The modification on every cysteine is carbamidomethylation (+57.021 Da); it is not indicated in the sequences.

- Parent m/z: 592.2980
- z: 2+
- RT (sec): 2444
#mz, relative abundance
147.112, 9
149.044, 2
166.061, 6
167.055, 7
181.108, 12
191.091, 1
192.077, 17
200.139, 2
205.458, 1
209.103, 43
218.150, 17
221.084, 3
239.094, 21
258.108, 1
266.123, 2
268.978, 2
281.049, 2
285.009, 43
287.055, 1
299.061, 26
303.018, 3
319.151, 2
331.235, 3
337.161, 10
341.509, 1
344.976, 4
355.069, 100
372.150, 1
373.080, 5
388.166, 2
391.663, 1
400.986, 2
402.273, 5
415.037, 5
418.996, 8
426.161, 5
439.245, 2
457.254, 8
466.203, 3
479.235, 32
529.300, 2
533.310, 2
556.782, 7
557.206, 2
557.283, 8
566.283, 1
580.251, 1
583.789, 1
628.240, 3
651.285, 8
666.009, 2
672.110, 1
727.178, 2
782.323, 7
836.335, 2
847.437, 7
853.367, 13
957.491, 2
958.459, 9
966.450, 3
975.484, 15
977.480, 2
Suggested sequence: AHQENAMAIAK
Confidence: 99%
Modified residues: none
Chemical formula: C49H82N16O16S
Mass error: -0.1 ppm
Backbone bonds with an ion: 10 of 10
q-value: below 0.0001
Order taken from the database: none
Peak annotations:
y1	147.11
a2	181.11
b2-H2O	191.09
y2-H2O	200.14
b2	209.10
y2	218.15
b3-H2O	319.15
y3	331.24
b3	337.16
internal QEN	372.15
internal NAMA	388.17
b7²⁺	391.66
y4	402.27
b4	466.20
y5	533.31
y10²⁺	556.78
y10²⁺ isotope	557.28
b5	580.25
prec-NH3²⁺	583.79
b6	651.29
b7	782.32
b8-NH3	836.34
y8	847.44
b8	853.37
y9-H2O	957.49
y9-NH3	958.46
b9	966.45
y9	975.48

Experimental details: Conditions of this sample: organism: Bdellovibrio bacteriovorus; material: cells; extract: whole cell extract; method: Q Exactive, HCD, 120 min gradient. The sample was digested using trypsin. The data were collected using HCD fragmentation.